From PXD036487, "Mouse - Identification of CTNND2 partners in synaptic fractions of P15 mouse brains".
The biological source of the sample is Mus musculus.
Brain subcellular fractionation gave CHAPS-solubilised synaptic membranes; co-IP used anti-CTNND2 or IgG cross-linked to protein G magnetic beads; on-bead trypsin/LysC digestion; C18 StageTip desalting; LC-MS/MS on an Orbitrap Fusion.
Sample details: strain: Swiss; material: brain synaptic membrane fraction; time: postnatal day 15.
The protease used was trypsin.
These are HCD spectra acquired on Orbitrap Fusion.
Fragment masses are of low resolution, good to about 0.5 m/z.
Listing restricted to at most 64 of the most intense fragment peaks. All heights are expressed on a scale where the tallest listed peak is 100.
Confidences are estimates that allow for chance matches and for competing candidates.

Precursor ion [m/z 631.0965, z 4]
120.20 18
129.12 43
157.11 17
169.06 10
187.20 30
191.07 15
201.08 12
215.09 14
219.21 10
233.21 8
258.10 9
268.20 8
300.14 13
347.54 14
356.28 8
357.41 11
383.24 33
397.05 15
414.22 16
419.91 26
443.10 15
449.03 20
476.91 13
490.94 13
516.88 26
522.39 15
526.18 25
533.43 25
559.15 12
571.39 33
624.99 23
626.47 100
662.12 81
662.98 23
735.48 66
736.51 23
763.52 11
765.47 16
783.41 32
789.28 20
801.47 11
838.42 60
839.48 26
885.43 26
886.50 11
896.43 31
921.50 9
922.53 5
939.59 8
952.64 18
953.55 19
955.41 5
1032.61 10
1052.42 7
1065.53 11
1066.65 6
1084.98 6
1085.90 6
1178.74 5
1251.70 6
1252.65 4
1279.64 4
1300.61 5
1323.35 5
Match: GVPVAEEVSALFAGELNPVAPKAQK [90%]
Mods: none; Chemical formula: C114H185N29O35; Precursor mass error: -0.8 ppm; Share of listed intensity explained: 52%; Bond coverage: 10 of 24; Organism: Mus musculus; Neutral mass: 2520.357 Da; Residues the ladder does not order: G1-V2, P3-V4, A5-A10, G14-E15, P18-A20, P21-K25
Fragment annotation:
mz,ion
120.20,immonium F
129.12,a2 or y1-H2O
157.11,b2
258.10,y2-NH3
419.91,y8(2+)
476.91,y9(2+)
490.94,y14(3+)
533.43,y10(2+)
571.39,y5
626.47,y12(2+)
662.12,y13(2+)
735.48,y14(2+)
763.52,b8-H2O
789.28,y23(3+)
838.42,y8
839.48,y8 13C
921.50,b10-H2O
922.53,b10-H2O 13C
939.59,b10
952.64,y9
1052.42,b11
1065.53,y10
1066.65,y10 13C
1084.98,y21(2+)
1251.70,y12